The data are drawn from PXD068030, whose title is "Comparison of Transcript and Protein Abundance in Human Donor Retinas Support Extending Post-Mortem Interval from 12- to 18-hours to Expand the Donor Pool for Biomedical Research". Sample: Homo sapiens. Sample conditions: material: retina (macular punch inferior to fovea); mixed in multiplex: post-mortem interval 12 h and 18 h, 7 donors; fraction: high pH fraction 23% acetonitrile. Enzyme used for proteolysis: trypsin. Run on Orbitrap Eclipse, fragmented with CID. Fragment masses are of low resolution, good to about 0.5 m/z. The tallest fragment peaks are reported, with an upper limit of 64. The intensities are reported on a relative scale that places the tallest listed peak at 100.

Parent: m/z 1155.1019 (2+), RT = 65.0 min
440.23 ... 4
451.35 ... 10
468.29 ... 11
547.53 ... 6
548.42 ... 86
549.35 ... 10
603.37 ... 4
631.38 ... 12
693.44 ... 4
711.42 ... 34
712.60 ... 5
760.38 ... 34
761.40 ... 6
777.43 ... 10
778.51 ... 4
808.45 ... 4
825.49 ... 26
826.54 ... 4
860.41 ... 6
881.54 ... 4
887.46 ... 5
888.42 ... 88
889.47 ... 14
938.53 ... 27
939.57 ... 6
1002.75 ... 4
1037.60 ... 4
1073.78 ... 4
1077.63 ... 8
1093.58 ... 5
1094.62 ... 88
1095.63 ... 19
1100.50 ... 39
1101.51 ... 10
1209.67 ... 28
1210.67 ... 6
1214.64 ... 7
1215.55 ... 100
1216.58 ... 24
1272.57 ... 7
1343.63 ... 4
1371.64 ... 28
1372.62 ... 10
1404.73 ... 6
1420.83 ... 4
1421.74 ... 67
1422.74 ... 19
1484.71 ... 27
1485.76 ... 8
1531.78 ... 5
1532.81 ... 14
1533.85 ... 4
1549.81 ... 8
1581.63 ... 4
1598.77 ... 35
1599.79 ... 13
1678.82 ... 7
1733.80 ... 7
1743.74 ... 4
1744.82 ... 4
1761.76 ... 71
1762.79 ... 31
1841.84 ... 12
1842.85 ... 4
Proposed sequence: [+304.2071]-YYEQPDN[+0.9840]GVLNYPK[+304.2071], 0.98
Modified residues: a TMTpro tag on the N-terminus, deamidation on N7 and a TMTpro tag on K14
Explained intensity: 95%
Bonds covered: 12 of 13
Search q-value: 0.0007
From protein: Sodium/potassium-transporting ATPase subunit beta-2 (ATP1B2, P14415)
Species: Homo sapiens
Measured neutral mass: 2308.189 Da
Marked peaks:
  440.23 a1
  451.35 y1
  468.29 b1
  548.42 y2
  549.35 y2 isotope
  603.37 a2
  631.38 b2
  693.44 y3-H2O
  711.42 y3
  712.60 y3 isotope
  760.38 b3
  761.40 b3 isotope
  808.45 y4-NH3
  825.49 y4
  826.54 y4 isotope
  860.41 a4
  888.42 b4
  889.47 b4 isotope
  938.53 y5
  939.57 y5 isotope
  1037.60 y6
  1077.63 y7-NH3
  1094.62 y7
  1095.63 y7 isotope
  1100.50 b6
  1101.51 b6 isotope
  1209.67 y8
  1210.67 y8 isotope
  1215.55 b7
  1216.58 b7 isotope
  1272.57 b8
  1343.63 a9
  1371.64 b9
  1372.62 b9 isotope
  1404.73 y10-NH3
  1421.74 y10
  1422.74 y10 isotope
  1484.71 b10
  1485.76 b10 isotope
  1531.78 y11-H2O
  1532.81 y11-NH3
  1533.85 y11-NH3 isotope
  1549.81 y11
  1581.63 b11-NH3
  1598.77 b11
  1599.79 b11 isotope
  1678.82 y12
  1733.80 a12
  1743.74 b12-H2O
  1761.76 b12
  1762.79 b12 isotope
  1841.84 y13 or b13-NH3